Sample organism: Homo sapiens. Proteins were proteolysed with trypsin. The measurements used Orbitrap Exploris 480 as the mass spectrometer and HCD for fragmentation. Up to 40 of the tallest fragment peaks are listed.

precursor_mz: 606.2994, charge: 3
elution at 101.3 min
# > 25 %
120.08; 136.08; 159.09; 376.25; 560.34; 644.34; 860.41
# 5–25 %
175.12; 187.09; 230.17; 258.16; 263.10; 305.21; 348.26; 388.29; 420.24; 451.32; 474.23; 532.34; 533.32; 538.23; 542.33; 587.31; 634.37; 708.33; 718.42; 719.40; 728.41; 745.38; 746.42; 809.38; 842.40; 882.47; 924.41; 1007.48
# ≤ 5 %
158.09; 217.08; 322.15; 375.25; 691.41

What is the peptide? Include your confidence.
* (tmtpro)-APSWFDTGLSEM(ox)R (99%)

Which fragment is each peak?
120.08 [immonium F], 158.09 [y1-NH3], 159.09 [immonium W], 175.12 [y1], 217.08 [int(DT)], 258.16 [y2-CH4SO], 263.10 [int(FD)], 305.21 [whole tag], 322.15 [y2], 348.26 [a1], 376.25 [b1], 474.23 [y4-CH4SO], 532.34 [a3], 538.23 [y4], 542.33 [b3-H2O], 560.34 [b3], 587.31 [y5-CH4SO], 644.34 [y6-CH4SO], 708.33 [y6], 718.42 [a4], 728.41 [b4-H2O], 745.38 [y7-CH4SO], 746.42 [b4], 809.38 [y7], 860.41 [y8-CH4SO], 924.41 [y8], 1007.48 [y9-CH4SO]

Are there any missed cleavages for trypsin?
None present.